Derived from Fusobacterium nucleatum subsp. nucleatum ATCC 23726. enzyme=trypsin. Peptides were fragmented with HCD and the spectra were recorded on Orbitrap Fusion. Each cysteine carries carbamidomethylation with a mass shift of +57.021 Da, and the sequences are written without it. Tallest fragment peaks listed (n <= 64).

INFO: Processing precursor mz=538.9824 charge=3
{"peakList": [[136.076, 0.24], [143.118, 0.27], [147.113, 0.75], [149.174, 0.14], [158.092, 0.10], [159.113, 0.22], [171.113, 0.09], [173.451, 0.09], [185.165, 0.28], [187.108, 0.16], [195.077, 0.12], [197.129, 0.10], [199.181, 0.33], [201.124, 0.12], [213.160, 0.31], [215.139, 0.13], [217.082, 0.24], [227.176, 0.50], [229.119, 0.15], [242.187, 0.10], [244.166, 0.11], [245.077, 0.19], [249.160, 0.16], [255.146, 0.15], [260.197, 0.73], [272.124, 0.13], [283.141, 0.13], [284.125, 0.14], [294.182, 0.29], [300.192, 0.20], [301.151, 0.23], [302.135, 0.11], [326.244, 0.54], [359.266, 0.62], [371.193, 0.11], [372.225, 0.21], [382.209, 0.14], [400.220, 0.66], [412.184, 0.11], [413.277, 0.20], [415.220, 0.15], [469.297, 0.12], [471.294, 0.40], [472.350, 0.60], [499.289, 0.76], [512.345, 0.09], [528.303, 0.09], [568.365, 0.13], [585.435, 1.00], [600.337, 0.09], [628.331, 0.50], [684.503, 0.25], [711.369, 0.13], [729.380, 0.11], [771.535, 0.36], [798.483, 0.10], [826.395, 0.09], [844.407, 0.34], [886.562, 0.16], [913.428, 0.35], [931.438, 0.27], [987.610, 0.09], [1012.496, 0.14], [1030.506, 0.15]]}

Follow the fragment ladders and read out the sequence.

The neutral mass is 1613.925 Da for the 3+ precursor at m/z 538.9824.

y ions read from the C-terminal end; the starting point is water plus a proton (19.018):
y1 147.113: +128.095 = K
y2 260.197: +113.084 = L/I
y3 359.266: +99.069 = V
y4 472.350: +113.084 = L/I
y5 585.435: +113.085 = L/I
y6 684.503: +99.068 = V
y7 771.535: +87.032 = S
y8 886.562: +115.027 = D
y9 987.610: +101.048 = T
Spacing between the final y ion and MH+: 627.32 = residues not identified by this step

Reading the b ions from the N-terminus, with a proton (1.007) as the start:
b? 301.151: +300.144 = residues not identified by this step
b? 400.220: +99.069 = V
b? 499.289: +99.069 = V
b? 628.331: +129.042 = E
b? 729.380: +101.049 = T
b? 844.407: +115.027 = D
b? 931.438: +87.031 = S
b? 1030.506: +99.068 = V

Putting the steps together: (300.144 Da)VVETDSVLLVLK. This is not a full sequence. Leu and Ile weigh the same, so both are written L.

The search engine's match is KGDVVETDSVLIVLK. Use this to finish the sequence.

300.144: KGD, 300.143 by calculation
Total: 1613.924 Da calculated, 1613.925 Da from the precursor.

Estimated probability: 0.99
Fragment ions: 147.11 [y1], 260.20 [y2], 359.27 [y3], 472.35 [y4], 585.44 [y5], 684.50 [y6], 771.54 [y7], 886.56 [y8], 987.61 [y9], 301.15 [b3], 400.22 [b4], 499.29 [b5], 628.33 [b6], 729.38 [b7], 844.41 [b8], 931.44 [b9], 1030.51 [b10], 242.19 [y2-H2O], 283.14 [b3-H2O], 284.13 [b3-NH3], 382.21 [b4-H2O], 711.37 [b7-H2O], 826.40 [b8-H2O], 913.43 [b9-H2O], 1012.50 [b10-H2O], 372.23 [a4], 471.29 [a5], 600.34 [a6], 159.11 [internal SV-CO], 185.17 [internal VL-CO], 187.11 [internal SV], 199.18 [internal LI-CO], 201.12 [internal VE-CO], 213.16 [internal VL], 217.08 [internal TD], 227.18 [internal LI], 229.12 [internal VE], 272.12 [internal GDV], 300.19 [internal SVL], 302.14 [internal DSV], 326.24 [internal VLI], 371.19 [internal GDVV], 413.28 [internal SVLI], 415.22 [internal DSVL]